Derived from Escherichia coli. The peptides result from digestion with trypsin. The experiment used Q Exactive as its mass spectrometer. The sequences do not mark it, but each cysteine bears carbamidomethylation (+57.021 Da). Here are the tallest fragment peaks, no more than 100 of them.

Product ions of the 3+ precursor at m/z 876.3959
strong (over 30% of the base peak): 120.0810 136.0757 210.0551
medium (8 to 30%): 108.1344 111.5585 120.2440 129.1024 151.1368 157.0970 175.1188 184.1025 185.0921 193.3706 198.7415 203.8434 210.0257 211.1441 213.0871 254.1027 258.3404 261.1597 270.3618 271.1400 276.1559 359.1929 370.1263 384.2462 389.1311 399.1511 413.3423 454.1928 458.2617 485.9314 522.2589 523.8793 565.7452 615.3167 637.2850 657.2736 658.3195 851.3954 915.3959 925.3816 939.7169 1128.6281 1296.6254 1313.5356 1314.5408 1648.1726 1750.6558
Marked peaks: 120.0810 [immonium F] | 129.1024 [a(2)] | 136.0757 [immonium Y] | 157.0970 [b(2)] | 271.1400 [b(3)] | 276.1559 [y(2)] | 359.1929 [y(3)-CH4SO] | 399.1511 [PDGE internal] | 458.2617 [y(4)-CH4SO] | 522.2589 [y(4)] | 637.2850 [y(5)] | 657.2736 [y(11)^2] | 851.3954 [y(7)-CH4SO] | 915.3959 [y(7)] | 1296.6254 [b(12)-H2O] | 1313.5356 [y(11)] | 1314.5408 [y(11) M+1]
ID: VGNLFSADLFYSPDGEMFDVM[+15.9949]EK
Confidence in the match: highly likely, 90%
Mods: oxidation on M21
Chemical formula: C118H171N25O39S2
Monoisotopic mass: 2626.1607 Da
Precursor mass error: +2.0 ppm
Intensity explained: 46%
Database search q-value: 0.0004
Species: Escherichia coli
Neutral mass: 2626.166 Da
Stretches of unproven order: V1-G2, L4-S12, P13-E16, M17-F18, V20-M21, E22-K23